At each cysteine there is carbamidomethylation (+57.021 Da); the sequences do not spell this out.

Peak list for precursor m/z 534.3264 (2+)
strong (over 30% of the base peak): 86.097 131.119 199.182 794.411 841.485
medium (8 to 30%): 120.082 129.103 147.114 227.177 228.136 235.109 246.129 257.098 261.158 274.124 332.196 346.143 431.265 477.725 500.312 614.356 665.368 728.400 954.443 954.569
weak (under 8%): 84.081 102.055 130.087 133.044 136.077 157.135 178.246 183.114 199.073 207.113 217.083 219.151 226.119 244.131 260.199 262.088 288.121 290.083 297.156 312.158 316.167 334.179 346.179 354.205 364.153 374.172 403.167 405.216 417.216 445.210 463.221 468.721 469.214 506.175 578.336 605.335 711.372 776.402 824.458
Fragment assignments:
y1: 147.114
y2: 260.199
y4: 500.312
y5: 614.356
y6: 728.400
y7: 841.485
y8: 954.569
b2: 227.177
y1-H2O: 129.103
y1-NH3: 130.087
y6-NH3: 711.372
y7-NH3: 824.458
a2: 199.182
internal-LN: 228.136
internal-PE[Methyl]L: 354.205
immonium K-NH3: 84.081
immonium L/I: 86.097
Candidates:
- LLLNNPE[Methyl]LK - more likely than not
- ILLNNPE[Methyl]LK - less likely
Leucine and isoleucine cannot be told apart here.

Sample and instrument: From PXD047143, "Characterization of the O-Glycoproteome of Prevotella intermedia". Sample from Prevotella intermedia ATCC 25611 = DSM 20706. Digestion protease: trypsin. The experiment used Orbitrap Fusion Lumos as its mass spectrometer.